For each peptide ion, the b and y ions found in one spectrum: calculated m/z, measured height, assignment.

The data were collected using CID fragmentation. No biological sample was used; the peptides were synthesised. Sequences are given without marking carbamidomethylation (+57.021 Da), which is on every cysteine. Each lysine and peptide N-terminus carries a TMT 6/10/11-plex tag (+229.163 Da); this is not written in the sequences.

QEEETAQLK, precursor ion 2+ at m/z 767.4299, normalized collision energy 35
358.229   36 b_1
376.276   58 y_1
395.255   2 y_5 2+
459.777   3 y_6 2+
487.271   44 b_2
489.360   44 y_2
524.298   2 y_7 2+
588.819   10 y_8 2+
616.314   49 b_3
617.418   34 y_3
688.456   54 y_4
745.357   100 b_4
789.503   62 y_5
846.404   26 b_5
917.441   32 b_6
918.546   52 y_6
1045.500   68 b_7
1047.588   55 y_7
1158.584   68 b_8
1176.631   48 y_8

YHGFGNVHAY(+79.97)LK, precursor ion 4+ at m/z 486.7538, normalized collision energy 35
265.650   64 b_2 2+
294.161   39 b_3 2+
366.698   3 y_3 2+
367.695   10 b_4 2+
376.276   40 y_1
381.196   32 b_8 3+
393.234   28 b_1
396.206   9 b_5 2+
402.217   79 y_4 2+
404.875   17 b_9 3+
453.227   26 b_6 2+
470.746   35 y_5 2+
472.241   12 y_10 3+
489.360   8 y_2
502.761   32 b_7 2+
517.927   4 y_11 3+
520.281   5 y_6 2+
523.580   4 b_11 3+
530.292   35 b_2
571.291   43 b_8 2+
577.302   7 y_7 2+
587.314   20 b_3
605.813   96 y_8 2+
606.809   74 b_9 2+
679.347   58 y_9 2+
707.858   100 y_10 2+
728.324   5 b_10 2+
732.389   23 y_3
734.382   6 b_4
784.866   2 b_11 2+
803.427   19 y_4
905.447   2 b_6
940.485   2 y_5
1004.515   16 b_7

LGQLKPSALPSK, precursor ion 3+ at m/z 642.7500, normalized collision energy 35
280.684   1 y_3 2+
343.254   7 b_1
376.276   8 y_1
400.276   3 b_2
463.308   4 y_2
464.787   1 y_7 2+
499.842   100 b_5 2+
528.334   12 b_3
548.368   2 b_6 2+
560.361   83 y_3
591.884   16 b_7 2+
627.403   42 b_8 2+
673.445   14 y_4
683.945   95 b_9 2+
699.958   6 y_9 2+
744.482   5 y_5
763.987   4 y_10 2+
775.987   4 b_11 2+
792.498   1 y_11 2+
831.514   3 y_6
928.567   43 y_7
998.676   4 b_5
1366.882   3 b_9